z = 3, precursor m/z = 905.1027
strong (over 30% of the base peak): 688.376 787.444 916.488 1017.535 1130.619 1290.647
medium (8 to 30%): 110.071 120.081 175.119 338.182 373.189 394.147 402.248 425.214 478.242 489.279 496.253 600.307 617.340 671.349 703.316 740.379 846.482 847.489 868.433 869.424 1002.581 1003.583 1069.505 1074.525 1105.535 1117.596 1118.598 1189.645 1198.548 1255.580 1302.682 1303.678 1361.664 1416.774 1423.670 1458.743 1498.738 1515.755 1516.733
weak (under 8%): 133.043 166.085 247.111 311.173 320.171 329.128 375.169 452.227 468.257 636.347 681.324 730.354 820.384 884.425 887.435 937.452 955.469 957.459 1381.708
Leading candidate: SLHSAPFQSNEGPAC(cam)LTEVAQSGGLR
ID confidence: secure
Modified residues: carbamidomethylation on C15 | Molecular formula: C114H181N35O40S | Error: -2.3 ppm | Matched intensity: 72% | Bonds covered: 20 of 25 | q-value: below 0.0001 | Protein match: Hydrolase, NUDIX family protein (TGME49_227450, S8GFM7) | Position in protein: 314-339 | Species: Toxoplasma gondii | Order taken from the database: S1-H3, P6-F7, G23-L25
Matched peaks:
y1 175.119
y4 402.248
y5 489.279
y6 617.340
y7 688.376
y8 787.444
y9 916.488
y10 1017.535
y11 1130.619
y12 1290.647
y13 1361.664
y14 1458.743
y15 1515.755
b3 338.182
b4 425.214
b5 496.253
b7 740.379
b8 868.433
b9 955.469
b9++ 478.242
b10 1069.505
b11 1198.548
b12 1255.580
b14 1423.670
y6-NH3 600.307
y7-NH3 671.349
y15-NH3 1498.738
b3-H2O 320.171
b9-H2O 937.452
b14-H2O++ 703.316
a5 468.257
internal-PAC(cam) 329.128
internal-PFQ 373.189
internal-C(cam)LT 375.169
imm H 110.071
imm F 120.081
imm C(cam) 133.043

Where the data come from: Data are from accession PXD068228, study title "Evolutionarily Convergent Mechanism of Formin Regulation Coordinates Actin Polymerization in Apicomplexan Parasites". In terms of species, the sample is from Toxoplasma gondii ME49. Conditions of this sample: strain: ME49; extract: in-gel tryptic digest. Proteolysis: trypsin. The peptides were measured on Orbitrap Eclipse.